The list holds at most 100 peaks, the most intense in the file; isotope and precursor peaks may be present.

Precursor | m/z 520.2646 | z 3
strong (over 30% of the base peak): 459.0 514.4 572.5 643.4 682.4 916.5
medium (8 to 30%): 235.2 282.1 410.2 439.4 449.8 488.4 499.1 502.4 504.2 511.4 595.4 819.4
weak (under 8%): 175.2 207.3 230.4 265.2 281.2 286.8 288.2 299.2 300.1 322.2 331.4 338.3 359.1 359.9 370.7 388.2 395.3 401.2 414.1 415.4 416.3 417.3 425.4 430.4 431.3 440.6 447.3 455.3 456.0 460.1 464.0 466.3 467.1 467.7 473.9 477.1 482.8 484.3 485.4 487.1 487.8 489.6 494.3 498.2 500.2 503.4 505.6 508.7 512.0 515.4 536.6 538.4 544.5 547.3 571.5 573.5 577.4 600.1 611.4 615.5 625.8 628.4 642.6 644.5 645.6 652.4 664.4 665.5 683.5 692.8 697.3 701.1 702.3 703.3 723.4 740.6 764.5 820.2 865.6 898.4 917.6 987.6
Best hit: [TMT6plex]-TQLAPHSEQM[Dioxidation]R
Conf.: good, 90%
Other contenders: none in contention
Mods: a TMT 6/10/11-plex tag on the N-terminus and dioxidation on M10
Molecular formula: C61[13C]4H108N19[15N]O22S
Matched intensity: 65%
From protein: Apolipoprotein A-I (Apoa1, Q00623)
Position in protein: 184-194
Order taken from the database: T1-L3
Explained peaks: 643.4 b4, 459.0 y7++, 682.4 y5, 514.4 p-H2O+++, 572.5 b3, 916.5 y7, 439.4 b6++, 449.8 y7-H2O++, 819.4 y6, 410.2 y6++, 595.4 y4, 466.3 y3, 482.8 b7++, 644.5 b4 iso1, 338.3 y2, 175.2 y1, 692.8 b10++, 683.5 y5 iso1, 611.4 b9++, 664.4 y5-H2O, 577.4 y4-H2O, 740.6 b5, 573.5 b3 iso1, 917.6 y7 iso1, 665.5 y5-H2O iso1

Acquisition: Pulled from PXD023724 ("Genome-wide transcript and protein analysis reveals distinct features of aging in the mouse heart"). Sample origin: Mus musculus. Recorded for this sample: strain: Diversity Outbred; material: heart; mixed in run: 10 mice of ages 6, 12 and 18 months, both sexes. Proteins were cut into peptides with trypsin. Instrument and fragmentation method: Orbitrap Fusion, CID. Fragments were measured at unit resolution, so match them within 0.5 m/z.